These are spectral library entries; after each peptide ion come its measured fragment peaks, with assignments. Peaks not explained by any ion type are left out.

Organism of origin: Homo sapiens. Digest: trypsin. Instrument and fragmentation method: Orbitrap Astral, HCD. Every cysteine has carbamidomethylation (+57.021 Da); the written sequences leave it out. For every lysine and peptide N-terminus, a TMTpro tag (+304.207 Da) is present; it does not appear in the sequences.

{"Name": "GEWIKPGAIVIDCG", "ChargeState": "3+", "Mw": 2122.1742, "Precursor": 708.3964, "mass": [159.092, 226.117, 236.070, 305.212, 328.186, 339.203, 351.099, 438.271, 611.872, 677.353, 723.924, 724.432, 780.972, 790.441, 830.512, 944.558], "rel": [8, 7, 22, 14, 7, 18, 11, 8, 100, 18, 9, 17, 16, 13, 13, 8], "annotation": ["Imm-W", "internal-PGA", "y2", "cleaved tag", "internal-VID", "internal-PGAI", "y3", "internal-PGAIV", "b5^2+", "b3", "y11^2+", "b8^2+", "b9^2+", "b4", "b10^2+", "b12^2+"]}
How sure: high

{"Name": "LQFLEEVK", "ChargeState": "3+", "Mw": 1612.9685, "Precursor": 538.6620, "mass": [120.080, 226.167, 305.213, 390.304, 418.298, 451.319, 518.359, 546.356, 550.384, 665.431, 693.424, 790.476, 806.511, 808.467, 907.549, 935.550, 1064.597], "rel": [88, 7, 10, 13, 67, 59, 8, 100, 46, 17, 99, 13, 18, 24, 9, 6, 19], "annotation": ["Imm-F", "y1^2+", "cleaved tag", "a1", "b1", "y1", "a2", "b2", "y2", "a3", "b3", "y4-H2O", "b4", "y4", "a5", "b5", "b6"]}
How sure: high